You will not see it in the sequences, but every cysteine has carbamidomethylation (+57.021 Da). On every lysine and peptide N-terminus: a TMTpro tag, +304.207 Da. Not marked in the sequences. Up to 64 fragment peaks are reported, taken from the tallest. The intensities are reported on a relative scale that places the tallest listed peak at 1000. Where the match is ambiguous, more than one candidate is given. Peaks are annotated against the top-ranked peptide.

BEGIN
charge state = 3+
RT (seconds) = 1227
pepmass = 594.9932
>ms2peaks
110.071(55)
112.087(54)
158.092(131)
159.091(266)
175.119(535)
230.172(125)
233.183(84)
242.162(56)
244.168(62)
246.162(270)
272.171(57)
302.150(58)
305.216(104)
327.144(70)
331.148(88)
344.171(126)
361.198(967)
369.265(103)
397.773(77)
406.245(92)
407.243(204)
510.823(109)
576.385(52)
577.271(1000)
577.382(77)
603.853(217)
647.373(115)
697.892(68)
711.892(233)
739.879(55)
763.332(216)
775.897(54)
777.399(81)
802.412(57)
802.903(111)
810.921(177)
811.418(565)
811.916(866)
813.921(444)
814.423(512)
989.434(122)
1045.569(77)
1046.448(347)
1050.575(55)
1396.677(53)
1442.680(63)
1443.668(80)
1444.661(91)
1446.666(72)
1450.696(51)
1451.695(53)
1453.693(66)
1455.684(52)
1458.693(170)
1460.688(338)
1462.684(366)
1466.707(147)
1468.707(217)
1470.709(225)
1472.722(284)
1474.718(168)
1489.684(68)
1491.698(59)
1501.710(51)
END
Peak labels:
  112.087 immonium R-NH3
  158.092 y1-NH3
  159.091 immonium W
  175.119 y1
  305.216 tag ion
  344.171 y2-NH3
  361.198 y2
  369.265 b1++
  397.773 b2++
  510.823 b4++
  577.271 y4
  603.853 b6++
  647.373 b7++
  711.892 b8++
  763.332 y6
  989.434 y8
  1046.448 y9
Putative IDs:
* KGPEADSEWR 0.99
PTMs: only the fixed ones
Elemental formula: C66[13C]14H125N17[15N]4O24
Precursor error: +1.1 ppm
Matched intensity: 40%
Bond coverage: 7 of 9
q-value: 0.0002
From protein: Eukaryotic translation initiation factor 3 subunit A (EIF3A, Q14152)
Position in protein: 901-910
Residues the ladder does not order: P3-E4, A5-D6

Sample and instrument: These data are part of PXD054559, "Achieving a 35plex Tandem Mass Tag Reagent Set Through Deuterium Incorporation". Species of origin: Homo sapiens. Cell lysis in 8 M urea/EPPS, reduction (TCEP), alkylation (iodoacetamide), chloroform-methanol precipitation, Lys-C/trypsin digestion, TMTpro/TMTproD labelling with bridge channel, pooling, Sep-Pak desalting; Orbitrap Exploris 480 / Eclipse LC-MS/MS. Digest: trypsin. How were the ions fragmented? By HCD.